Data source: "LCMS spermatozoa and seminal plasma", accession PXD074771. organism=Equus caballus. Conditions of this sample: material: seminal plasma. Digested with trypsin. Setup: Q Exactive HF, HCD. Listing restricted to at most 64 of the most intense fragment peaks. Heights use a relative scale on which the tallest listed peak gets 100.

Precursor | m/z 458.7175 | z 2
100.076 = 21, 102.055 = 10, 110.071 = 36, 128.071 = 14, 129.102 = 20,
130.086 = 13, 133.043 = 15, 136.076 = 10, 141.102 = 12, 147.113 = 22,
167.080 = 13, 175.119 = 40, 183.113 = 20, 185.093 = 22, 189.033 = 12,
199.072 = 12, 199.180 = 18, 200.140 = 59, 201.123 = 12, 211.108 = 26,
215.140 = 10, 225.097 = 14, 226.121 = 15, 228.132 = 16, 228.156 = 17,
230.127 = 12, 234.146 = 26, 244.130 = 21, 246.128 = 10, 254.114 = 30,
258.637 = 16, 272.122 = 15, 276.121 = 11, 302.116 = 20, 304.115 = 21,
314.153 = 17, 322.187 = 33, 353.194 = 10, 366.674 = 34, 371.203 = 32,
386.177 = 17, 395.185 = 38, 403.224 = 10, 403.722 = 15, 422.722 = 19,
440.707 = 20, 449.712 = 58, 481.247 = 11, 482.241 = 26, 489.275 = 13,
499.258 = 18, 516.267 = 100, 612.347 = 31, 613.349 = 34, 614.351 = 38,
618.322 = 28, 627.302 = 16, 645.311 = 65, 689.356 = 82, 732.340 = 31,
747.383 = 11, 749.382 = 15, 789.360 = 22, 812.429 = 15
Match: (fo)-VGSEGHFR
Assignment confidence: 90%
Calculated monoisotopic mass: 915.4199 Da | Protein: Lipocalin 15 (LCN15, A0A9L0RF79) | Protein positions: 83-90 | Neutral mass: 915.420 Da | Order not fixed by the main ion series: G5-H6
Annotation:
m/z 100.076: a1
m/z 102.055: E immonium
m/z 110.071: H immonium
m/z 128.071: b1
m/z 167.080: b2-H2O
m/z 175.119: y1
m/z 185.093: b2
m/z 244.130: a3
m/z 254.114: b3-H2O
m/z 258.637: y4++
m/z 272.122: b3
m/z 314.153: y5-H2O++
m/z 322.187: y2
m/z 366.674: y6++
m/z 386.177: y7-H2O++
m/z 395.185: y7++
m/z 449.712: prec-H2O++
m/z 516.267: y4
m/z 627.302: y5-H2O
m/z 645.311: y5
m/z 732.340: y6
m/z 789.360: y7